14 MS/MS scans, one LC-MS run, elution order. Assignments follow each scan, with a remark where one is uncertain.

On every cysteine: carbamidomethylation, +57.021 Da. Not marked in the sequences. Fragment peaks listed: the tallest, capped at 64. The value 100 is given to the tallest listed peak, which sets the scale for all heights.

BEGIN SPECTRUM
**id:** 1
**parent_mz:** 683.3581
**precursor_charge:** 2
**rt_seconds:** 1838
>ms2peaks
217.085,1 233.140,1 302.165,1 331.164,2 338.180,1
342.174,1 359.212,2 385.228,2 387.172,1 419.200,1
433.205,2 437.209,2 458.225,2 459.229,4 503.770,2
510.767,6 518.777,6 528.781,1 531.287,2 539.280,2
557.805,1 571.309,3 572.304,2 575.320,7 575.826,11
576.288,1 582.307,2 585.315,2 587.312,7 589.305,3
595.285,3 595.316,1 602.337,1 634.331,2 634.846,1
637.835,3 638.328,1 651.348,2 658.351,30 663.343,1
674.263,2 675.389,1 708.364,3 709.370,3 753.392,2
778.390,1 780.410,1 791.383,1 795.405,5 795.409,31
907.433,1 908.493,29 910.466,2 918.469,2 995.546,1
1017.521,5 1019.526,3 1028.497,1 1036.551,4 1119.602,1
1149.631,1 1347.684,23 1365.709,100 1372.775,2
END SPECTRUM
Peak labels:
ion	m/z
y6	708.364
y7 +S	795.405
y8 +L	908.493
y9 +Q	1036.551
y9^2	518.777
y10 +L	1149.631
y10^2	575.320
b2 +ES	217.085
b4 +LQ	458.225
b5 +L	571.309
b6 +S	658.351
b8 +YP	918.469
y7-NH3	778.390
y9-NH3	1019.526
a3	302.165
parent	1365.709
Putative peptide: ESLQLSYPSVSR (very strong)

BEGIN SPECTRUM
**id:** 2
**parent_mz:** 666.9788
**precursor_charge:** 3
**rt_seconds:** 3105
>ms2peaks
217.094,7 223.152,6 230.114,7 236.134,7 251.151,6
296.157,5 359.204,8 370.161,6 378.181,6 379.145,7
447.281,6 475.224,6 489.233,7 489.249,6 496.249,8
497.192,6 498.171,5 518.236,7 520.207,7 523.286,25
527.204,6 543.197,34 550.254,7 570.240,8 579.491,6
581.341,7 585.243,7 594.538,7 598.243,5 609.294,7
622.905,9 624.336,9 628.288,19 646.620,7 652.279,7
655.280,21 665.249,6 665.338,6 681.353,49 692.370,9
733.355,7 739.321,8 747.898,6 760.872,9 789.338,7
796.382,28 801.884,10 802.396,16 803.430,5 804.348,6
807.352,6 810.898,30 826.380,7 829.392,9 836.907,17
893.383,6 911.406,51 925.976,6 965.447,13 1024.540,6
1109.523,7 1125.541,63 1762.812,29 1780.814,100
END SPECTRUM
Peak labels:
ion	m/z
y4	523.286
y5 +T	624.336
y6 +G	681.353
y7 +D	796.382
y8 +D	911.406
y10 +TL	1125.541
y15^2	810.898
y16 +C	1780.814
b3 +AFC	379.145
y15-H2O^2	801.884
y16-H2O	1762.812
internal QT	230.114
internal HI	251.151
Putative peptide: AFCTGSHITLDDGTFQTK (strong)

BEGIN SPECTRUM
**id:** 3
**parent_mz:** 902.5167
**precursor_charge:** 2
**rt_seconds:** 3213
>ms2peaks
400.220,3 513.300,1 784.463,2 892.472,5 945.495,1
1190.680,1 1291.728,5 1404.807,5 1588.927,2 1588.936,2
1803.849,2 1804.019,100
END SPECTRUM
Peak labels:
ion	m/z
y8	892.472
y11 +GLK	1190.680
y12 +T	1291.728
y13 +I	1404.807
y15 +AI	1588.927
b4	400.220
b5 +I	513.300
b8 +TGL	784.463
parent	1804.019
Putative peptide: SQAIITGLKPGTEYVVK (strong)

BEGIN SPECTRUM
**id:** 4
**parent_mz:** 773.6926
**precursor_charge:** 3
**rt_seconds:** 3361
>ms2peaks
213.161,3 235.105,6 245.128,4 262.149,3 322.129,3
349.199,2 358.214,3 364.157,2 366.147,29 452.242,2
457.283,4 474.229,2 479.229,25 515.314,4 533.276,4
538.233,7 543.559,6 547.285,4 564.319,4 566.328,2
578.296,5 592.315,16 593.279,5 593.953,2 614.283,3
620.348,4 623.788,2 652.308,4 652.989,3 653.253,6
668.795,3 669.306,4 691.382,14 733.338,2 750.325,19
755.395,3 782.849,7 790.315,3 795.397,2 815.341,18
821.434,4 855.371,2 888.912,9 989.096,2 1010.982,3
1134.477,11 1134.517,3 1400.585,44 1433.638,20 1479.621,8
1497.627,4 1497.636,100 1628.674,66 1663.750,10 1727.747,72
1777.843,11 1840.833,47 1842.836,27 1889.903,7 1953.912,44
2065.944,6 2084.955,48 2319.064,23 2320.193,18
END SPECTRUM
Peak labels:
ion	m/z
y2 +SR	262.149
y4 +M[Oxidation]E	538.233
y5 +D	653.253
y6 +H	790.315
y10	1134.477
y12 +HE	1400.585
y13 +P	1497.636
y14 +M	1628.674
y15 +V	1727.747
y16 +L	1840.833
y17 +L	1953.912
y18 +M	2084.955
b2 +AY	235.105
b3 +M	366.147
b4 +L	479.229
b5 +L	592.315
b6 +V	691.382
y2-NH3	245.128
y4-CH4SO	474.229
y13-CH4SO	1433.638
y13-H2O	1479.621
y15-CH4SO	1663.750
y15-H2O^2	855.371
y17-CH4SO	1889.903
a5	564.319
parent	2319.064
internal LV	213.161
internal MLL	358.214
internal MLLV	457.283
Putative peptide: AYMLLVMPHEGSSLHDM[Oxidation]ESR (very strong)

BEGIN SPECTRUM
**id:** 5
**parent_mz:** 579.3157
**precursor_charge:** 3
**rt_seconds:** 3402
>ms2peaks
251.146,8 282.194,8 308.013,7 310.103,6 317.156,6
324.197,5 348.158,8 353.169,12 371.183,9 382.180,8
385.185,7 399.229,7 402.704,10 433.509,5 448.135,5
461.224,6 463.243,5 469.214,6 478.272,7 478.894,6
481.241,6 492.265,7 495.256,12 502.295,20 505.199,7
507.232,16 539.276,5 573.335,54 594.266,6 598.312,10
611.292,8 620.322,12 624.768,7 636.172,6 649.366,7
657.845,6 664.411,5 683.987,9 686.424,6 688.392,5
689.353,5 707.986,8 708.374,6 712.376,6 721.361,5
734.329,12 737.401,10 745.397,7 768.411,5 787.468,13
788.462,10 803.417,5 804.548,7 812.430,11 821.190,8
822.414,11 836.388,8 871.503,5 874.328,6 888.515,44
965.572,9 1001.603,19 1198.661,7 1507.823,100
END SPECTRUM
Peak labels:
ion	m/z
y4	502.295
y5 +A	573.335
y6 +I	686.424
y7 +T	787.468
y8 +T	888.515
y9 +I	1001.603
y14	1507.823
y15-NH3^2	803.417
internal PNTGH	507.232
Putative peptide: IDPNTGHITTIAVLDR (strong)

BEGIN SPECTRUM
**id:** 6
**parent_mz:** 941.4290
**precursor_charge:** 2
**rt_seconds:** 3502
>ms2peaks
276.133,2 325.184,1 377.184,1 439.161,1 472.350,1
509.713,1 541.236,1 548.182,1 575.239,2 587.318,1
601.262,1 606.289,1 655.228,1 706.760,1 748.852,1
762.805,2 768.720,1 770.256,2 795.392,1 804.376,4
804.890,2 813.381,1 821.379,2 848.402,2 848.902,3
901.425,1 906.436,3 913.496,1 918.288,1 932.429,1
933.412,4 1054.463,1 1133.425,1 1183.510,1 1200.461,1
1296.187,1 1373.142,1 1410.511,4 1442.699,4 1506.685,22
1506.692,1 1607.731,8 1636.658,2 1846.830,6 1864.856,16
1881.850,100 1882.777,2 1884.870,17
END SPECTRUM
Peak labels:
ion	m/z
y4	472.350
y7 +YYD	913.496
y14^2	848.402
b4	439.161
b6 +DT	655.228
b7 +D	770.256
b12	1410.511
b14 +LI	1636.658
parent-H2O^2	932.429
parent	1881.850
y14^2+i	848.902
Putative peptide: GEHDDTDQAYYDLIVK (strong)

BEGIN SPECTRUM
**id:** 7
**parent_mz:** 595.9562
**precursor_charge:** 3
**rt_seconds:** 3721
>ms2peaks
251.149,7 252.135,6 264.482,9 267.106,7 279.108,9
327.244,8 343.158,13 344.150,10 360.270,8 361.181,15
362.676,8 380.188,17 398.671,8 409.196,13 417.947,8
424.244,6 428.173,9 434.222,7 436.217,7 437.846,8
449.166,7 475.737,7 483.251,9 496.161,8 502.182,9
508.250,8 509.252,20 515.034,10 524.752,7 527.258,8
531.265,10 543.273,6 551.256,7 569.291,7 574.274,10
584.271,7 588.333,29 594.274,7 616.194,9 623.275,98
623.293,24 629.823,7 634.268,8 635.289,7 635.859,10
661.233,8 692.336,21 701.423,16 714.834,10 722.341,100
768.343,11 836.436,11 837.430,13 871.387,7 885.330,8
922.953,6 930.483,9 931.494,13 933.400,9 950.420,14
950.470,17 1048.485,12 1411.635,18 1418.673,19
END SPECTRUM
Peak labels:
ion	m/z
y3 +ADR	361.181
y4 +F	508.250
y5 +D	623.275
y6 +V	722.341
y8 +NN	950.420
b7	836.436
b8 +N	950.470
b8^2	475.737
y3-NH3	344.150
y8-NH3	933.400
internal DIN	343.158
internal DFAD	449.166
Putative peptide: KFFNADINNVDFADR (strong)

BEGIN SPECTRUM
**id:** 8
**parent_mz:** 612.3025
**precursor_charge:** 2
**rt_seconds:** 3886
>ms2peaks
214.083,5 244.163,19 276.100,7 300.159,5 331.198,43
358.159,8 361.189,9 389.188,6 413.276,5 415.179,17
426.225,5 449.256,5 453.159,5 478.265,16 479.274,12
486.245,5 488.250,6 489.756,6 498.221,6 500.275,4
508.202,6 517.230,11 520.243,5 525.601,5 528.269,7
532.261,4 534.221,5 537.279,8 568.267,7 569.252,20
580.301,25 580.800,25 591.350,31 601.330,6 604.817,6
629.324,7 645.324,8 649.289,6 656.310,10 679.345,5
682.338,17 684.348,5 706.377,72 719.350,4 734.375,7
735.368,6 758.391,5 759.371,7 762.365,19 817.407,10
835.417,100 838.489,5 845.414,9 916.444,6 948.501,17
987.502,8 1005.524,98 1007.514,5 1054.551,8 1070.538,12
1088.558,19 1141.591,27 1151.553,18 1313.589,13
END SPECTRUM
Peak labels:
ion	m/z
y2 +PK	244.163
y3 +S	331.198
y4 +F	478.265
y5 +L	591.350
y6 +D	706.377
y7 +E	835.417
y8 +L	948.501
y9 +G	1005.524
b3 +AM[Oxidation]G	276.100
b4 +L	389.188
y7-H2O	817.407
y10-CH4SO	1088.558
y10-NH3^2	568.267
b6-CH4SO	569.252
b7-CH4SO	682.338
b9-CH4SO	916.444
a4	361.189
parent-CH4SO^2	580.301
internal LED	358.159
internal GLED	415.179
parent-CH4SO^2+i	580.800
Putative peptide: AM[Oxidation]GLEDLFSPK (very strong)

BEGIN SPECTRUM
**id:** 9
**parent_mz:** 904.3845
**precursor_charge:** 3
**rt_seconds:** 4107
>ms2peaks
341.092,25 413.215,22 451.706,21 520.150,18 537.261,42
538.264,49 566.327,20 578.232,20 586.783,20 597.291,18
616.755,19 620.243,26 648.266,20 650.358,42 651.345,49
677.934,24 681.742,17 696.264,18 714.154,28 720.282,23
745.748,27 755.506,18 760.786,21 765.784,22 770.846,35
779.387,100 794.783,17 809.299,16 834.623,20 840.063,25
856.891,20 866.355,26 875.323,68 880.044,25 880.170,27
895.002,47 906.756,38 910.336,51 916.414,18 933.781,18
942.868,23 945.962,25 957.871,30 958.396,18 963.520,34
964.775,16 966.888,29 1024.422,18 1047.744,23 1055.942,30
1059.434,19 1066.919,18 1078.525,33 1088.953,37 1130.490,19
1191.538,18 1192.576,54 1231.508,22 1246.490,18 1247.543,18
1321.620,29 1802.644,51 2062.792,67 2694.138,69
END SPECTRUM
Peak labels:
ion	m/z
y5	537.261
y6 +I	650.358
y7 +E	779.387
y9 +AL	963.520
y10 +D	1078.525
y11 +N	1192.576
y12 +E	1321.620
b16^2	910.336
b17^2 +L	966.888
b10-H2O^2	578.232
b16-NH3	1802.644
b17-H2O^2	957.871
Putative peptide: LTHLDM[Oxidation]EDSDGCENDALEIFADGK (strong)

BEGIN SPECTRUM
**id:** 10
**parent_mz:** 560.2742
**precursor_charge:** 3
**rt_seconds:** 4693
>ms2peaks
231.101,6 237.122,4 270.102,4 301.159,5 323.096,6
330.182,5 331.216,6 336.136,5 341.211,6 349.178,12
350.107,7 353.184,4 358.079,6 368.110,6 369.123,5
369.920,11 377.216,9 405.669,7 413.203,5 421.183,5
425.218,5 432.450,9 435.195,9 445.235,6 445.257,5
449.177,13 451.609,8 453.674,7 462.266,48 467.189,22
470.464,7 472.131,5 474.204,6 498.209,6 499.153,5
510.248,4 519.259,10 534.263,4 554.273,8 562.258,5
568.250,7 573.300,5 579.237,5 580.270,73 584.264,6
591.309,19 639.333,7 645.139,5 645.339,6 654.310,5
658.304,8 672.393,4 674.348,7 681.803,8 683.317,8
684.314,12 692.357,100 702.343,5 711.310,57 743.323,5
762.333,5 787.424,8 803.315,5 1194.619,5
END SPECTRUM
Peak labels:
ion	m/z
y3 +SSR	349.178
y4 +L	462.266
y5 +E	591.309
y6 +T	692.357
b4	467.189
b5 +L	580.270
b6 +M	711.310
y4-NH3	445.235
y5-H2O	573.300
y6-H2O	674.348
y7-H2O	787.424
y10-H2O	1194.619
b3-H2O	350.107
b4-H2O	449.177
b5-H2O	562.258
a6	683.317
parent-H2O^3	554.273
Putative peptide: DDHVLMYLTELSSR (very strong)

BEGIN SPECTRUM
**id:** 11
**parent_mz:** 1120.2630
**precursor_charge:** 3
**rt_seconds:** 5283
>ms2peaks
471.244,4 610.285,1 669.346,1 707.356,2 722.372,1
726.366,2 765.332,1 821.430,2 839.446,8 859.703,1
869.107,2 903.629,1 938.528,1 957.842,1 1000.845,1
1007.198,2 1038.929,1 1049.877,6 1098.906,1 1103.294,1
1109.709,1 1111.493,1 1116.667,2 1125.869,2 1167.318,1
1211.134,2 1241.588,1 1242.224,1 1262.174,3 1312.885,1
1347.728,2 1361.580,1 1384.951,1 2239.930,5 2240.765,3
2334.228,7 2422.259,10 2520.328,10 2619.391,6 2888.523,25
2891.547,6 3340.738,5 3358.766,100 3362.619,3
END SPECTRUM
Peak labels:
ion	m/z
y21	2334.228
y22^2 +S	1211.134
y23 +V	2520.328
y24 +V	2619.391
y27 +PTA	2888.523
b4	471.244
b6 +PT	669.346
b8 +AV	839.446
b9 +V	938.528
b7-H2O	722.372
b8-H2O	821.430
parent	3358.766
Putative peptide: IVEEPTAVVSPEITTINLNDFTFNKPVATAK (weak)

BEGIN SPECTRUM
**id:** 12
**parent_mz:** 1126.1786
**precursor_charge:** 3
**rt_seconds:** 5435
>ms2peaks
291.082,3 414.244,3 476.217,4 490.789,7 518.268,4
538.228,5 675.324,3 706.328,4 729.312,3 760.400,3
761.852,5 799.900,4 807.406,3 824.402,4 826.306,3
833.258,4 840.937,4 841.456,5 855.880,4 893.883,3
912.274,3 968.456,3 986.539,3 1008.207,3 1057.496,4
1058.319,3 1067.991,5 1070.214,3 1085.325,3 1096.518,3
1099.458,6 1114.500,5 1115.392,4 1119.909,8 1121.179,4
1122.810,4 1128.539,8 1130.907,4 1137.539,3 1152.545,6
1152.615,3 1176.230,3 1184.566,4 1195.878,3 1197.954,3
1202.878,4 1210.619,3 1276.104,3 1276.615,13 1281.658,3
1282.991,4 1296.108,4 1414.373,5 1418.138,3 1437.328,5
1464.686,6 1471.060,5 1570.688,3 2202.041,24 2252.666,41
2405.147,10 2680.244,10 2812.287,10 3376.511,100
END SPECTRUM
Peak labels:
ion	m/z
y20	2202.041
y23^2 +FTT	1276.104
y24 +E	2680.244
b6	826.306
y6-H2O	675.324
parent	3376.511
Putative peptide: CEYLMEFTTPAVCQEPASLDEVLHGHTEL (weak)

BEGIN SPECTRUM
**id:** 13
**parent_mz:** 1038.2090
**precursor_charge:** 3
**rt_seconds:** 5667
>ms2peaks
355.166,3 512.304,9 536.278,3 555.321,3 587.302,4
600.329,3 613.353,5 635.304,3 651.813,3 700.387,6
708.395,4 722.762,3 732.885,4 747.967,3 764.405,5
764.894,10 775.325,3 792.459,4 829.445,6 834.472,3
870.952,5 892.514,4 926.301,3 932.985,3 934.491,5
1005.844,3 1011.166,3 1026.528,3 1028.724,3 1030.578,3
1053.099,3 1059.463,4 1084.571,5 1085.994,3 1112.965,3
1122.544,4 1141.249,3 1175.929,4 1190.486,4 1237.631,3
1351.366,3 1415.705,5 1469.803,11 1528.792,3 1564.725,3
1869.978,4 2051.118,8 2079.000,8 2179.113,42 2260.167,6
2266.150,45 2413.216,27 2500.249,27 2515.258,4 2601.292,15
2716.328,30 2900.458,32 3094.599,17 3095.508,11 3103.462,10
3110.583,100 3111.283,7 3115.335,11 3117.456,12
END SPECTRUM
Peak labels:
ion	m/z
y10	1237.631
y12^2 +NI	732.885
y14^2 +LY	870.952
y18	2179.113
y19 +S	2266.150
y20 +F	2413.216
y21 +S	2500.249
y22 +T	2601.292
y23 +D	2716.328
y25 +AL	2900.458
b5	512.304
b6 +T	613.353
b7 +S	700.387
b9 +FS	934.491
b8-H2O	829.445
Putative peptide: VIALDTSFSPVNQLYNIVELQDVHQNR (strong)

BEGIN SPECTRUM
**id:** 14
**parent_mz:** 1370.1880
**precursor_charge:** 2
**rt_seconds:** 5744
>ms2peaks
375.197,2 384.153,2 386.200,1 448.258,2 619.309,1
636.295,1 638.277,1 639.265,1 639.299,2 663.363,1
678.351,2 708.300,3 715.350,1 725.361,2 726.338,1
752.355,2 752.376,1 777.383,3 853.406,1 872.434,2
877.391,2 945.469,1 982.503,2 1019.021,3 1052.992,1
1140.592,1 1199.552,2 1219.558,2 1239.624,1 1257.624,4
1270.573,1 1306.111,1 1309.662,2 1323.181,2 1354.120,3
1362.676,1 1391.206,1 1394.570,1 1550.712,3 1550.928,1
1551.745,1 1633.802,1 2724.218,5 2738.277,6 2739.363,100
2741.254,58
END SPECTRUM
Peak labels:
ion	m/z
y6	752.355
y7 +T	853.406
y11	1309.662
b5	619.309
b7 +SA	777.383
b9 +PA	945.469
parent	2739.363
Putative peptide: VYLQDSAPADASLVITELTLEDYGR (strong)
Looks chimeric with: ACIEYASENADFIGNTLFYNMIGK, 2+, precursor 1371.13. Ions: y4 448.258, b6 708.300, y6 725.361, y7 872.434, y11 1257.624

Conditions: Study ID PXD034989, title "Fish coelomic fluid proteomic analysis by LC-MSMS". The proteins underwent trypsin digestion. The measurements were made on timsTOF Pro.